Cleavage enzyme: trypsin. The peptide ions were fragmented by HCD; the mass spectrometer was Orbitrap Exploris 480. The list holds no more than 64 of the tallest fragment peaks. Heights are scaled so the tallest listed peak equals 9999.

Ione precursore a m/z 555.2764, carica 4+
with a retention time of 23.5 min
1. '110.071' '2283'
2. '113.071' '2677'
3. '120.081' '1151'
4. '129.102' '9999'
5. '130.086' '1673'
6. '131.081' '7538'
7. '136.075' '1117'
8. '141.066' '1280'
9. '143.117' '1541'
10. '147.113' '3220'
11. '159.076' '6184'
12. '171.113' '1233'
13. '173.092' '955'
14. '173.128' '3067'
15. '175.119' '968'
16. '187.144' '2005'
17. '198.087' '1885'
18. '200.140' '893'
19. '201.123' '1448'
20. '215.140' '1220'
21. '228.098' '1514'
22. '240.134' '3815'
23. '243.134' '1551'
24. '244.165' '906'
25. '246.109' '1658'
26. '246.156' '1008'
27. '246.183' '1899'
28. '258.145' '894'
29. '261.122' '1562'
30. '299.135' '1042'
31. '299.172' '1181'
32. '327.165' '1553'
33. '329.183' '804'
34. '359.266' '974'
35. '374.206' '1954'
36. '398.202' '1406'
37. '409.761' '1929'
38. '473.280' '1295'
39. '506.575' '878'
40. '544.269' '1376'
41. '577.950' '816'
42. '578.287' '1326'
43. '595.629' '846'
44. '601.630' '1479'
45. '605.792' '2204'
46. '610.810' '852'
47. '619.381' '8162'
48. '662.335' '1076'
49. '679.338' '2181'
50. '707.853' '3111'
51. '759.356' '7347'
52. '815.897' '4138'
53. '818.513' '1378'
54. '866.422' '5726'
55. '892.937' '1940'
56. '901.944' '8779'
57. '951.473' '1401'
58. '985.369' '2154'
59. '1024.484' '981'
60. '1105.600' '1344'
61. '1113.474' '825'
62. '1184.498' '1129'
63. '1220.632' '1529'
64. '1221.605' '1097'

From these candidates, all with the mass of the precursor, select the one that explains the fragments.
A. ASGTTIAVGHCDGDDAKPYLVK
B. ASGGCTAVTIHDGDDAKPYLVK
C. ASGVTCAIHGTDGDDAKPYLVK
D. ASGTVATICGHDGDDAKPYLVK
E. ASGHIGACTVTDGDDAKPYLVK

Pick D, ASGTVATICGHDGDDAKPYLVK. Matched fragment ions of the b and y series: 13 for A, 11 for B, 12 for C, 20 for D and 10 for E.

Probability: 0.99
Assignments: 110.071 = imm. H; 129.102 = y1-H2O; 130.086 = y1-NH3; 131.081 = a2; 136.075 = imm. Y; 141.066 = b2-H2O; 143.117 = internal VA-CO; 147.113 = y1; 159.076 = b2; 171.113 = internal VA; 173.092 = internal AT; 173.128 = internal TV-CO; 187.144 = internal TI-CO; 198.087 = b3-H2O; 200.140 = internal AK; 201.123 = internal TV; 215.140 = internal TI; 228.098 = internal SGT-H2O; 240.134 = internal GTV-H2O; 246.109 = internal SGT; 246.183 = y2; 258.145 = internal GTV; 261.122 = internal PY; 299.135 = b4-H2O; 329.183 = internal GTVA; 359.266 = y3; 374.206 = internal PYL; 398.202 = b5-H2O; 409.761 = y7++; 473.280 = internal PYLV; 506.575 = y14+++; 544.269 = y15+++; 577.950 = y16+++; 578.287 = y16+++ iso1; 601.630 = y17+++; 610.810 = y11++; 619.381 = y5; 679.338 = y12++; 707.853 = y13++; 759.356 = y14++; 815.897 = y15++; 818.513 = y7; 866.422 = y16++; 892.937 = y17-H2O++; 901.944 = y17++; 951.473 = y18++; 1105.600 = y10